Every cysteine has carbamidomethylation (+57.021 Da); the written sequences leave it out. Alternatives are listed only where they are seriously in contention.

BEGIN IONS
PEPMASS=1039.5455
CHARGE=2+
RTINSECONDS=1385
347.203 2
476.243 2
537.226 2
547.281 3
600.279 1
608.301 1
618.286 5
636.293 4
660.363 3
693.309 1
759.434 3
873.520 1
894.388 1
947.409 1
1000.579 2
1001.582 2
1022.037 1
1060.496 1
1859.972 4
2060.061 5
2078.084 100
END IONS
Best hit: FASGSSVGNSALGAIVLAEATR (99%)
PTMs: none | Monoisotopic mass: 2077.0804 Da | Precursor error: -1.9 ppm | Bond coverage: 11 of 21 | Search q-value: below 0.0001 | Protein: Fructose-bisphosphate aldolase (Amuc_0721, B2UQ23) | Position in protein: 59-80 | Residues whose order the peaks leave open: F1-A2, S3-S6, N9-S10, A11-L12, G13-I15, A20-R22
Fragment assignments:
347.203	y3
476.243	y4
537.226	b6
547.281	y5
608.301	a7
618.286	b7-H2O
636.293	b7
660.363	y6
693.309	b8
759.434	y7
894.388	b10
947.409	b11-H2O
1000.579	y10
1060.496	b12-H2O
1859.972	y20
2078.084	parent

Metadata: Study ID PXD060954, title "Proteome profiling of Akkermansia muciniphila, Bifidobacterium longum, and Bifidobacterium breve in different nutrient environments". The sample originates from Akkermansia muciniphila ATCC BAA-835. Conditions of this sample: strain: ATCC BAA-835; treatment: monoculture; medium: BHI base medium; material: cell pellet; time: 24 h. The protease here was trypsin. Tandem mass spectra were obtained on timsTOF Pro.